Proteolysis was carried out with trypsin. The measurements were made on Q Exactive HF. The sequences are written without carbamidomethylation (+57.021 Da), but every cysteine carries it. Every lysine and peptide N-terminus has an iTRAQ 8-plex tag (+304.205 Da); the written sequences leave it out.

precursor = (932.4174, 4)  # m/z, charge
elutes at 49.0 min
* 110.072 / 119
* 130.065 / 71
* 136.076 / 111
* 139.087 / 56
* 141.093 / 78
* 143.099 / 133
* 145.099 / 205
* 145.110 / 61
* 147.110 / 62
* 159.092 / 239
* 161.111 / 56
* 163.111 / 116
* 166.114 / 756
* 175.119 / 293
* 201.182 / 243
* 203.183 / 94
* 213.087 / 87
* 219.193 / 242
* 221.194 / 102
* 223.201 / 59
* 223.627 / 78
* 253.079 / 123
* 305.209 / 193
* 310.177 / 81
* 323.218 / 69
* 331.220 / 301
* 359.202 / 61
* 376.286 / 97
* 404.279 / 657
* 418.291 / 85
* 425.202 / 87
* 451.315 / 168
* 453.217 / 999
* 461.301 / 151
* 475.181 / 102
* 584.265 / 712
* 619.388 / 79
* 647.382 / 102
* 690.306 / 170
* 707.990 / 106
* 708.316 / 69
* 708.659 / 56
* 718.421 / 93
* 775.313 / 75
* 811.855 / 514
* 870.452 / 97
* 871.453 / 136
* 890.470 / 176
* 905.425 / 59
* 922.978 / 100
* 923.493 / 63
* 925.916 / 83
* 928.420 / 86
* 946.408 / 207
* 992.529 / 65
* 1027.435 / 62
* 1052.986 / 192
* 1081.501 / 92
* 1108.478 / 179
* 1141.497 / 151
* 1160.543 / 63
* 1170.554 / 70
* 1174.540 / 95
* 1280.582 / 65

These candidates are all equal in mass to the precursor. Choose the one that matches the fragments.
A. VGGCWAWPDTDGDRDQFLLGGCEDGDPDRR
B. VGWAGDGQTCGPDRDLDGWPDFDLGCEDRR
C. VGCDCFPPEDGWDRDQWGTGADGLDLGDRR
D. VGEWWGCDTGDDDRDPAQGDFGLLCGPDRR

Answer: B, VGWAGDGQTCGPDRDLDGWPDFDLGCEDRR. Matched b and y ion counts: 7 for A, 23 for B, 7 for C and 7 for D.

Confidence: 99%
Peak assignments:
- y(1) +R, 175.119
- y(2) +R, 331.220
- y(2)++, 166.114
- y(3)++ +D, 223.627
- y(7), 905.425
- y(7)++, 453.217
- y(9)++ +FD, 584.265
- y(11)++ +PD, 690.306
- y(13)++ +GW, 811.855
- y(15)++ +LD, 925.916
- y(17)+++ +RD, 707.990
- y(24)+++, 946.408
- y(27)+++ +AGD, 1027.435
- y(29)+++ +GW, 1108.478
- b(1) +V, 404.279
- b(2) +G, 461.301
- b(3) +W, 647.382
- b(4) +A, 718.421
- b(6) +GD, 890.470
- b(17)++, 1052.986
- b(18)++ +G, 1081.501
- b(19)++ +W, 1174.540
- b(21)++ +PD, 1280.582
- y(6)-NH3, 775.313
- a(1), 376.286
- a(3), 619.388
- int PD, 213.087
- int PDFD, 475.181
- Imm-W, 159.092